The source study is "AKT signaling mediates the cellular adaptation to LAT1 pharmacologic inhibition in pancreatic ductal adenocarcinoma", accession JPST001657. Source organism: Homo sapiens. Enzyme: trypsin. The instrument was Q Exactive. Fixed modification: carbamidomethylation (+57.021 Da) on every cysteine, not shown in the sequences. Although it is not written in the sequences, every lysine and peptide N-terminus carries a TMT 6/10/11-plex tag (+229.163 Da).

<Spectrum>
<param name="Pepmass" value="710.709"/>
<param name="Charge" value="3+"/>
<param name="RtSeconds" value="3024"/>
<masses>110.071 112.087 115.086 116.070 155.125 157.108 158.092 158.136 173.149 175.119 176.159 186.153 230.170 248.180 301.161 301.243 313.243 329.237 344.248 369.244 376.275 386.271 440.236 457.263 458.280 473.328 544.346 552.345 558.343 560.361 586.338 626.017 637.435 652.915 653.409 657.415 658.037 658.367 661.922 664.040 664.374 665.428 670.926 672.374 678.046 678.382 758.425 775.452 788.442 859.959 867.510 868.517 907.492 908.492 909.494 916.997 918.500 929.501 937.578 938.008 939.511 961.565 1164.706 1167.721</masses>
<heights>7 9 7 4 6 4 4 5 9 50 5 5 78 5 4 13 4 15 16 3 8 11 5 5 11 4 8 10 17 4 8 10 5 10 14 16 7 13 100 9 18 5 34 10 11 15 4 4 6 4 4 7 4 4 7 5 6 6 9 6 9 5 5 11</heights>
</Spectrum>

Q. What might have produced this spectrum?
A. VEQATKPSFES(ph)GRR - 95%

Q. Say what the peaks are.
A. tag ion 230.170, y1 175.119, b6++ 558.343, b1 329.237, parent-H3PO4+++ isotope 678.382, a1 301.243, b2 458.280, parent-H3PO4+++ 678.046, imm. R-NH3 112.087, b3 586.338, b10++ 788.442, y4-H3PO4 457.263, y1-H2O 157.108, y1-NH3 158.092, b5 758.425

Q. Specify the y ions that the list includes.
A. y1.